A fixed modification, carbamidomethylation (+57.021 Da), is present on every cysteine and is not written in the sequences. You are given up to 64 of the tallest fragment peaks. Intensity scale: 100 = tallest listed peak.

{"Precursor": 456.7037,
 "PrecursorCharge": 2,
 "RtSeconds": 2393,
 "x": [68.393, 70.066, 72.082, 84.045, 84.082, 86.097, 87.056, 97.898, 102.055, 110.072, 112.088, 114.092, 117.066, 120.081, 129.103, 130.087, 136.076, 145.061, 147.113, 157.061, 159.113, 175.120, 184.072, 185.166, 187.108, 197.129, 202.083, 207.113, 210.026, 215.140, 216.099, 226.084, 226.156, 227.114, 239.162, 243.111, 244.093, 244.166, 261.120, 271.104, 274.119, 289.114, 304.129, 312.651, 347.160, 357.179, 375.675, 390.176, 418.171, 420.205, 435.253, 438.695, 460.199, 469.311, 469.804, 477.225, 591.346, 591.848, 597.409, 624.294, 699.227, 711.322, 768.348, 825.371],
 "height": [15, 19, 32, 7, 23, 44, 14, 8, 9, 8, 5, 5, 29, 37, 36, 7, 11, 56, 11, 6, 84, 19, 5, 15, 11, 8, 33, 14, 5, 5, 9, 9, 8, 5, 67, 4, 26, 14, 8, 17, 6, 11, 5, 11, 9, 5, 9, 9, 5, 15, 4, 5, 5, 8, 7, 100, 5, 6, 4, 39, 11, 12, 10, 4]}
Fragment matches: imm R-NH3 at 112.09 | a2 at 117.07 | imm F at 120.08 | b2 at 145.06 | y1 at 175.12 | b3-H2O at 184.07 | b3 at 202.08 | a4 at 261.12 | b4-H2O at 271.10 | b4 at 289.11 | y6^2 at 312.65 | y7-H2O^2 at 347.16 | y8-H2O^2 at 375.68 | b5-H2O at 418.17 | y4 at 420.21 | y5-NH3 at 460.20 | y5 at 477.23 | y6 at 624.29 | y7 at 711.32 | y8 at 768.35 | y9 at 825.37
Suggested sequence: SGGSFGGGMR
Chance of being right: 0.99
Mods: none | Mass error: +1.0 ppm | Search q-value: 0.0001 | Precursor neutral mass: 911.393 Da | Residues whose order the peaks leave open: G7-M9

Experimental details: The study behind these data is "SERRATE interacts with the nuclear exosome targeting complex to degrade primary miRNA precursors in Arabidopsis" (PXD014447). Material from Arabidopsis thaliana was analysed. Flowers ground in liquid nitrogen, lysed, anti-GFP or anti-FLAG magnetic microbead IP (μMACS), elution, trypsin digestion; nanoLC-MS/MS on EASY-nanoLC-1000 with Q Exactive Plus; Mascot/Proline, spectral counting. For digestion, trypsin was used.